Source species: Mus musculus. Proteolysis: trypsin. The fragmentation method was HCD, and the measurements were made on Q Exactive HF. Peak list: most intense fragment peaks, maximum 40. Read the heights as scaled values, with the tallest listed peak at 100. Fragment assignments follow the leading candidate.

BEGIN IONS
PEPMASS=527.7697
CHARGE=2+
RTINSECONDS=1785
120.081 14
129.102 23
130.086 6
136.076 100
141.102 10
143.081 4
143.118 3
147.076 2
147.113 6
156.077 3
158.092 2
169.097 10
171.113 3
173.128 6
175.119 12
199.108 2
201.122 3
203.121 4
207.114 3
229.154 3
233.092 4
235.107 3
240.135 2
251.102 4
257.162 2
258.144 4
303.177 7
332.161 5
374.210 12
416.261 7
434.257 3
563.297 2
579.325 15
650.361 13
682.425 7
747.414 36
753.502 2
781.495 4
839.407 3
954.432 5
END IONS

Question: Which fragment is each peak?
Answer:
175.119  y1 +R
303.177  y3 +GA
416.261  y4 +L
579.325  y5 +Y
650.361  y6 +A
747.414  y7 +P
374.210  y7²⁺
158.092  y1-NH3
141.102  int(PA-CO)
143.118  int(LG-CO)
169.097  int(PA)
171.113  int(LG)
207.114  int(AY-CO)
235.107  int(AY)
332.161  int(YPA)
136.076  immonium Y

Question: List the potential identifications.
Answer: SGYPAYLGAR
Est. probability: 0.99

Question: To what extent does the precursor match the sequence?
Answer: Taking 527.7694 as the calculated m/z, the error equals +0.5 ppm.